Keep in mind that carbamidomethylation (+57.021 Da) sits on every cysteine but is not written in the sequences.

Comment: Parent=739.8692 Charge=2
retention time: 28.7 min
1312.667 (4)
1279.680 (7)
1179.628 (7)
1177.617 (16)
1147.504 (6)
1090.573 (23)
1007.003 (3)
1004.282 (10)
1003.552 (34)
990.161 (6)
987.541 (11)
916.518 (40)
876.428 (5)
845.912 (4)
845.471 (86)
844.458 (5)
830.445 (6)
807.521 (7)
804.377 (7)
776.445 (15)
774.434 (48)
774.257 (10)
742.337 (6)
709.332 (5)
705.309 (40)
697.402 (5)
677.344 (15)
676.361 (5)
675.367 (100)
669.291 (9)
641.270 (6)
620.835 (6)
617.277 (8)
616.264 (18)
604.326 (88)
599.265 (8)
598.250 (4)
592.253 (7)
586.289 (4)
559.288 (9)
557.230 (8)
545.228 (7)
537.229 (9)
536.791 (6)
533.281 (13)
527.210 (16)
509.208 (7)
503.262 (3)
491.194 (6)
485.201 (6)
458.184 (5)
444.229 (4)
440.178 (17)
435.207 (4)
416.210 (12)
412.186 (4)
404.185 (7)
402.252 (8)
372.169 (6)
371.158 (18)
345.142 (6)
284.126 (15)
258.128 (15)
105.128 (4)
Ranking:
#1 [+42.0106]-ASTSSSAAVAAMVQR (99%)
Mods: acetylation on the N-terminus | Calculated monoisotopic mass: 1477.7195 Da | Bonds covered: 10 of 14 | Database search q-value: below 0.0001 | Neutral mass: 1477.724 Da
Peak labels: b3-H2O 284.126, b4-H2O 371.158, y3 402.252, b5-H2O 458.184, y4 533.281, y11-H2O^2+ 536.791, b6-H2O 545.228, y5 604.326, b7-H2O 616.264, y6 675.367, b8 705.309, y7 774.434, b9 804.377, y8 845.471, y9 916.518, y10 1003.552, y11 1090.573, y12 1177.617

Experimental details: Organism(s): Phytophthora nicotianae. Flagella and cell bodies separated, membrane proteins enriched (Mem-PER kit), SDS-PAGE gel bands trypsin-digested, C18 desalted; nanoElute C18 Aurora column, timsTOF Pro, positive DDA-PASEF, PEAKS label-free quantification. The sample: material: zoospore flagella membrane fraction; time: zoospore stage; medium: V8 liquid medium, then 2% water agar for 7 days, zoospores released in water; extract: membrane-enriched (Mem-PER), SDS-PAGE gel band in-gel tryptic digest. Digestion was done with trypsin. The instrument in this experiment was timsTOF Pro.